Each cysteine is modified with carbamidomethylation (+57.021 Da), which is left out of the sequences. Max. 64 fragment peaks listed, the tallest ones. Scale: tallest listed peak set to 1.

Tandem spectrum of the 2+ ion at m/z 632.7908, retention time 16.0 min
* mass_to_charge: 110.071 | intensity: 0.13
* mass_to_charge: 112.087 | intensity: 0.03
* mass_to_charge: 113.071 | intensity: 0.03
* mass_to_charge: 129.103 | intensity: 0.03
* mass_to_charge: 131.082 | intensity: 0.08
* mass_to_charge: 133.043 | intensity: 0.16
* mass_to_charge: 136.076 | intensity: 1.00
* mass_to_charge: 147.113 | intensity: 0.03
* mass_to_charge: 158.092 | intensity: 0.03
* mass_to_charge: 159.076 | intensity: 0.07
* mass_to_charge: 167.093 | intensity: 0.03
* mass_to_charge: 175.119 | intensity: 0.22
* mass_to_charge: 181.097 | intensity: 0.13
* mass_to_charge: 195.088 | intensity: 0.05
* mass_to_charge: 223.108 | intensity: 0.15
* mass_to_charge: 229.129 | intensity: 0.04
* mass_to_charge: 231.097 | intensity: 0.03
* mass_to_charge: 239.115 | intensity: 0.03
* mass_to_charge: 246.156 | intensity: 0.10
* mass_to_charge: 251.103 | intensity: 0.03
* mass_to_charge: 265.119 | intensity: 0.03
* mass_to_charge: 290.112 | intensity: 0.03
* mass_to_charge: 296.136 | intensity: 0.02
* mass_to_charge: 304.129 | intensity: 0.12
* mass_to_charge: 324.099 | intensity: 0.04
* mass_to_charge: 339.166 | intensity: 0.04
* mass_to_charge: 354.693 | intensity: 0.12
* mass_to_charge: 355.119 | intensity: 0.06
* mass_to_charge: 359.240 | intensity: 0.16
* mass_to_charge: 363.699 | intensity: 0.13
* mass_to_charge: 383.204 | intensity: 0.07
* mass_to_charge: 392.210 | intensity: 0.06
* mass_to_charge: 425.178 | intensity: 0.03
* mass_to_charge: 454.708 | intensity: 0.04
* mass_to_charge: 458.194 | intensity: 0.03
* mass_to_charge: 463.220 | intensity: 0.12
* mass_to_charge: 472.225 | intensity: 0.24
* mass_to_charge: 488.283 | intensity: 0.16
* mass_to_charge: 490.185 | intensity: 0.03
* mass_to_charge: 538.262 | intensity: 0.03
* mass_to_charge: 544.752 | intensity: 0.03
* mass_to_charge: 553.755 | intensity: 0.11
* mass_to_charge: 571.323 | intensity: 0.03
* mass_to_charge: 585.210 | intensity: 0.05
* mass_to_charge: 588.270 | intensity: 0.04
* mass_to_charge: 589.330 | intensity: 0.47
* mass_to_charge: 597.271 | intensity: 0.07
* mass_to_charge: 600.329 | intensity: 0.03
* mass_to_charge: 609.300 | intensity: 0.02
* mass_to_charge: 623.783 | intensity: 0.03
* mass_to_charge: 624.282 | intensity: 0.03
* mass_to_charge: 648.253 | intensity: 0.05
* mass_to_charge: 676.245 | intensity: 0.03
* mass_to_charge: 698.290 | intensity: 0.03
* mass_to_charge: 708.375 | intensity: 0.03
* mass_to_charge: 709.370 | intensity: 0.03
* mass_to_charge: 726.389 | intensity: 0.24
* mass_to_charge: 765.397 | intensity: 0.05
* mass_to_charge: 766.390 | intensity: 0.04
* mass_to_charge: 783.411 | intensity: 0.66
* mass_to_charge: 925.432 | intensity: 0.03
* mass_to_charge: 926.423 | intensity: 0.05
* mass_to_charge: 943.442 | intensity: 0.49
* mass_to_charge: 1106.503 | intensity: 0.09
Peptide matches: {"ASYCGHTEIAR": "99%"}
Chemical formula: C52H81N17O18S
Share of listed intensity explained: 91%
Bonds covered: 10 of 10
Precursor neutral mass: 1263.567 Da
Stretches of unproven order: none
Assigned peaks: 110.071 = imm(H), 112.087 = imm(R-NH3), 131.082 = a2, 133.043 = imm(C(cam)), 136.076 = imm(Y), 158.092 = y1-NH3, 159.076 = b2, 167.093 = int GH-CO, 175.119 = y1, 195.088 = int GH, 223.108 = int SY-CO, 229.129 = y2-NH3, 231.097 = int TE, 239.115 = int HT, 246.156 = y2, 251.103 = int SY, 296.136 = int GHT, 304.129 = b3-H2O, 324.099 = int YC, 354.693 = y6-H2O^2, 355.119 = int CGH, 359.240 = y3, 363.699 = y6^2, 383.204 = y7-H2O^2, 392.210 = y7^2, 425.178 = int GHTE, 463.220 = y8-H2O^2, 472.225 = y8^2, 488.283 = y4, 544.752 = y9-H2O^2, 553.755 = y9^2, 571.323 = y5-H2O, 588.270 = y10-H2O^2, 589.330 = y5, 597.271 = y10^2, 623.783 = prec-H2O^2, 624.282 = prec-NH3^2, 648.253 = a6, 676.245 = b6, 708.375 = y6-H2O, 726.389 = y6, 765.397 = y7-H2O, 766.390 = y7-NH3, 783.411 = y7, 925.432 = y8-H2O, 926.423 = y8-NH3, 943.442 = y8, 1106.503 = y9

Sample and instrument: MS/MS fragmentation: HCD. Origin: chemical peptide synthesis.